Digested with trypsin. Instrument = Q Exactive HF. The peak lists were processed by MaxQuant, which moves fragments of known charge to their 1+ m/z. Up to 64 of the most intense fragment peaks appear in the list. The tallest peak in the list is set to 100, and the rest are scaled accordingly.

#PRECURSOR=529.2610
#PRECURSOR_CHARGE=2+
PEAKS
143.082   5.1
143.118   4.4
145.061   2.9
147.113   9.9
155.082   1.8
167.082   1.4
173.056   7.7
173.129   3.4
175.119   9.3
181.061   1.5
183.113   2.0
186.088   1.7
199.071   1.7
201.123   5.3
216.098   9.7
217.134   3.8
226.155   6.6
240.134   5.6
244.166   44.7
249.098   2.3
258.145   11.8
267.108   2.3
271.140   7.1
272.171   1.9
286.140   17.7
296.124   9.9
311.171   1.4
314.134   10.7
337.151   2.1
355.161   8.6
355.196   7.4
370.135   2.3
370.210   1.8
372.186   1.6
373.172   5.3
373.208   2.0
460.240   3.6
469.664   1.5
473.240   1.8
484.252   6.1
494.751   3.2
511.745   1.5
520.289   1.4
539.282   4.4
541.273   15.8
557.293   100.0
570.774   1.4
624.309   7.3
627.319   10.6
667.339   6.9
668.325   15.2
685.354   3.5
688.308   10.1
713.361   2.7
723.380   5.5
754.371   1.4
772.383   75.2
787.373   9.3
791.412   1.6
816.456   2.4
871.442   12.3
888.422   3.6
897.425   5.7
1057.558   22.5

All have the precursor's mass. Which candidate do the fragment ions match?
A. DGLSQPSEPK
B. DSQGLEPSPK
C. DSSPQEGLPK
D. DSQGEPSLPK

A: DGLSQPSEPK. Matched fragment ions of the b and y series: 10 for A, 3 for B, 2 for C and 2 for D.

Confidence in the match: confident
Fragment annotation: 145.061: a2, 147.113: y1, 173.056: b2, 173.129: internal LS-CO, 183.113: internal LS-H2O, 201.123: internal LS, 216.098: internal SQ, 226.155: y2-H2O, 244.166: y2, 258.145: a3, 286.140: b3, 296.124: internal PSE-H2O, 314.134: internal PSE, 355.161: b4-H2O, 355.196: y3-H2O, 373.172: b4, 373.208: y3, 460.240: y4, 539.282: y5-H2O, 557.293: y5, 667.339: y6-H2O, 668.325: y6-NH3, 685.354: y6, 754.371: y7-H2O, 772.383: y7